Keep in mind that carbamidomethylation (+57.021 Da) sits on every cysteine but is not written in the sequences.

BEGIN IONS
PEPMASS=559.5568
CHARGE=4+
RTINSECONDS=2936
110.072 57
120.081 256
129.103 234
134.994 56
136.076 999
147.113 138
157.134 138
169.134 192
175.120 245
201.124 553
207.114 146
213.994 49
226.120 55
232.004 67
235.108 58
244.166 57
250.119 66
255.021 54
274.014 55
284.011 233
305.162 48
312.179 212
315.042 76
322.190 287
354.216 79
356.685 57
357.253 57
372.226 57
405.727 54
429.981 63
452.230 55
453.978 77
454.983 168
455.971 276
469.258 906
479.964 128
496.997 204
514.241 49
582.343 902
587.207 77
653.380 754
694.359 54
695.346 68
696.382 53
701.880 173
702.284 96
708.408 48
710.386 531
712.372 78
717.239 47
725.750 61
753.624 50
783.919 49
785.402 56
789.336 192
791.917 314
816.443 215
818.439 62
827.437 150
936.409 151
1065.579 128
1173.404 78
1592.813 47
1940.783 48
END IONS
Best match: KKDPNEPQKPVSAYALFFR (high)
Mods: none
Monoisotopic mass: 2234.1848 Da
Intensity explained: 61%
Peak annotations: 136.076 Imm-Y; 469.258 y3; 582.343 y4; 653.380 y5; 710.386 b13(2+); 791.917 b14(2+); 322.190 y2; 120.081 Imm-F; 175.120 y1; 129.103 b2(2+); 816.443 y6; 827.437 b15(2+); 207.114 int. AY-CO; 1065.579 b9; 354.216 b3-H2O; 712.372 b6; 695.346 b6-NH3; 818.439 b15-H2O(2+); 235.108 int. AY; 372.226 b3; 356.685 b6(2+); 452.230 y3-NH3; 226.120 int. PQ; 694.359 b6-H2O; 305.162 y2-NH3

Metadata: The specimen is from Homo sapiens. Proteins were cut into peptides with trypsin. Fragmentation was done with HCD.